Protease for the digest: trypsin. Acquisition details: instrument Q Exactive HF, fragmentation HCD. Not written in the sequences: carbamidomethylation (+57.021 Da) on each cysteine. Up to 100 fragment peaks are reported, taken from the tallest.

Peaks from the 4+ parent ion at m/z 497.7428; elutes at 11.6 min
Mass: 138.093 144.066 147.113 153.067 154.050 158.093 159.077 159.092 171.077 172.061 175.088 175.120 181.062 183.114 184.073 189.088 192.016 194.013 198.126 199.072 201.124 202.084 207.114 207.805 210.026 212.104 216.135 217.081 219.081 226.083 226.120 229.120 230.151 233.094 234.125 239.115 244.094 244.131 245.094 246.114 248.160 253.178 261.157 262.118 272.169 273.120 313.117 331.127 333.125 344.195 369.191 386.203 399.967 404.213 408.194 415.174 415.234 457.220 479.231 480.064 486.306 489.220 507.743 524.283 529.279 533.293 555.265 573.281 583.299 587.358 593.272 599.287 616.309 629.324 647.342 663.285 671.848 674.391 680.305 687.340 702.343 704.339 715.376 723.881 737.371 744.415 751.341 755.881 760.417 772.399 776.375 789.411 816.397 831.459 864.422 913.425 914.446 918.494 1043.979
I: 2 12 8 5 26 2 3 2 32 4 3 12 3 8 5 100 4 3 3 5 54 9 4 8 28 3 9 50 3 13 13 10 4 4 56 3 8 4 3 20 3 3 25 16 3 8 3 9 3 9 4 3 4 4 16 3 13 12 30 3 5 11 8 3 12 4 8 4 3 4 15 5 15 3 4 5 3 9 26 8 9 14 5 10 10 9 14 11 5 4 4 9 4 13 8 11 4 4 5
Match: SENFSSKTKDLASNAM(ox)NK (confidence 99%)
Formula: C81H134N24O32S; Explained intensity: 39%; Bonds covered: 11 of 17; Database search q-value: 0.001
Fragment ions: 147.113 y1, 189.088 a2, 199.072 b2-18, 217.081 b2, 244.131 y2-17, 261.157 y2, 273.120 internal ASN, 313.117 b3-18, 331.127 b3, 333.125 internal NAM(ox), 344.195 y3-64, 386.203 internal LASN, 404.213 internal SSKT, 408.194 y3, 415.234 y4-64, 479.231 y4, 593.272 y5, 616.309 y6-64, 663.285 y6-17, 680.305 y6, 687.340 y7-64, 723.881 y14-64(2+), 751.341 y7, 755.881 y14(2+), 864.422 y8